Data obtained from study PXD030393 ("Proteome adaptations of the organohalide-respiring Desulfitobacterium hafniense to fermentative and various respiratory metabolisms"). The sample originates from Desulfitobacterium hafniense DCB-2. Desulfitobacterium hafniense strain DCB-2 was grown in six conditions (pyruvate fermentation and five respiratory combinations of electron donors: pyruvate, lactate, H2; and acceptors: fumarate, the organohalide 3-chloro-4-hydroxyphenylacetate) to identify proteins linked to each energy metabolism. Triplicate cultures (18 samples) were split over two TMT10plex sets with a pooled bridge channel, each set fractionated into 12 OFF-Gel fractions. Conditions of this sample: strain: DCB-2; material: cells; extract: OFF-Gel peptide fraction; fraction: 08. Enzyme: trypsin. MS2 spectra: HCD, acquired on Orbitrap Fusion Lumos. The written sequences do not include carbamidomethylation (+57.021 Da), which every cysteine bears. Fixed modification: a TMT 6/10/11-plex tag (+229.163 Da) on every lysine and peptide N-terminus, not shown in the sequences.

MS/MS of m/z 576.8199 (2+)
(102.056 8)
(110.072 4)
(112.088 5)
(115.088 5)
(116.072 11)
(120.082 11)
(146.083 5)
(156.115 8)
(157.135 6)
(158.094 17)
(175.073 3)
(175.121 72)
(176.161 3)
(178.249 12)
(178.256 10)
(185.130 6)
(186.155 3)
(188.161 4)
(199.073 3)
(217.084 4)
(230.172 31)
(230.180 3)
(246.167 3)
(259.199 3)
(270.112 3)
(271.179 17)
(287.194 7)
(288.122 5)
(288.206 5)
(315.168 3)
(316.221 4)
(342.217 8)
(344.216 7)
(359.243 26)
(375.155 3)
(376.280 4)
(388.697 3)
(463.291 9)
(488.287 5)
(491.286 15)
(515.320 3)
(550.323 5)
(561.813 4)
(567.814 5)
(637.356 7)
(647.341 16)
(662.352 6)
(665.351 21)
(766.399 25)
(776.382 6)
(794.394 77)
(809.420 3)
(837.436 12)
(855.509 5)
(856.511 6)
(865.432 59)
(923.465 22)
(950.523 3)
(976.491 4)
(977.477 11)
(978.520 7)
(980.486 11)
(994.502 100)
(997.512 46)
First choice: GGFSSEALR
ID confidence: 0.99
Close rivals: n/a
Modifications: only the fixed ones
Elemental formula: C47[13C]4H82N13[15N]O16
Matched intensity: 64%
Bonds covered: 7 of 8
Organism: Desulfitobacterium hafniense
Neutral mass: 1151.625 Da
Order not shown by the fragments: none
Interpreted peaks:
(102.056 8) = immonium E
(110.072 4) = ?
(112.088 5) = immonium R-NH3
(115.088 5) = ?
(116.072 11) = ?
(120.082 11) = immonium F
(146.083 5) = ?
(156.115 8) = ?
(157.135 6) = internal AL-CO
(158.094 17) = y1-NH3+
(175.073 3) = internal SS
(175.121 72) = y1+
(176.161 3) = ?
(178.249 12) = ?
(178.256 10) = ?
(185.130 6) = internal AL
(186.155 3) = ?
(188.161 4) = ?
(199.073 3) = internal SE-H2O
(217.084 4) = internal SE
(230.172 31) = intact tag
(230.180 3) = ?
(246.167 3) = ?
(259.199 3) = a1+
(270.112 3) = internal SEA-H2O
(271.179 17) = y2-NH3+
(287.194 7) = b1+
(288.122 5) = internal SEA
(288.206 5) = y2+
(315.168 3) = ?
(316.221 4) = a2+
(342.217 8) = y3-NH3+
(344.216 7) = b2+
(359.243 26) = y3+
(375.155 3) = internal SSEA
(376.280 4) = ?
(388.697 3) = ?
(463.291 9) = a3+
(488.287 5) = y4+
(491.286 15) = b3+
(515.320 3) = ?
(550.323 5) = ?
(561.813 4) = ?
(567.814 5) = precursor-H2O++
(637.356 7) = a5+
(647.341 16) = b5-H2O+
(662.352 6) = y6+
(665.351 21) = b5+
(766.399 25) = a6+
(776.382 6) = b6-H2O+
(794.394 77) = b6+
(809.420 3) = y7+
(837.436 12) = a7+
(855.509 5) = ?
(856.511 6) = ?
(865.432 59) = b7+
(923.465 22) = ?
(950.523 3) = a8+
(976.491 4) = ?
(977.477 11) = ?
(978.520 7) = b8+
(980.486 11) = ?
(994.502 100) = ?
(997.512 46) = ?